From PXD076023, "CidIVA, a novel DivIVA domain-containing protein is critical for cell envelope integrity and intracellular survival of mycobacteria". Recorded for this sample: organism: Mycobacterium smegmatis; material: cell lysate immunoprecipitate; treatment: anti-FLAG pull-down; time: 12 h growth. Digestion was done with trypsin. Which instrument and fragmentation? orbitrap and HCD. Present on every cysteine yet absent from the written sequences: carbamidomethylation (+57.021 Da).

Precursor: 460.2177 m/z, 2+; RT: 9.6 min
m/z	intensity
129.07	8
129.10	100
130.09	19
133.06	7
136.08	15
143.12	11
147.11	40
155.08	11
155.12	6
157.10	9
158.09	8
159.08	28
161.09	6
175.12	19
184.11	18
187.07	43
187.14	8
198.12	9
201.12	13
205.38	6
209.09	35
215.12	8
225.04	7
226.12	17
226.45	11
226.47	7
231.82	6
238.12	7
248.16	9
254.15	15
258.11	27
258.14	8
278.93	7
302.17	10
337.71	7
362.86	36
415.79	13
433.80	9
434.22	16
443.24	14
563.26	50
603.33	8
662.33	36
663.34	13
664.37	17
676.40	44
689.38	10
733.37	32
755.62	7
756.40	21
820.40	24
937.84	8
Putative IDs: {"DAAVEQMR": "99%"}
Mods: none
Calculated mass: 918.4229 Da
Bonds covered: 5 of 7
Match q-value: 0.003
Neutral mass: 918.421 Da
Stretches of unproven order: D1-A2, Q6-M7
Fragment assignments: y1-NH3 at 158.09, a2 at 159.08, y1 at 175.12, b2 at 187.07, b3 at 258.11, y3 at 434.22, y4 at 563.26, y5 at 662.33, y6 at 733.37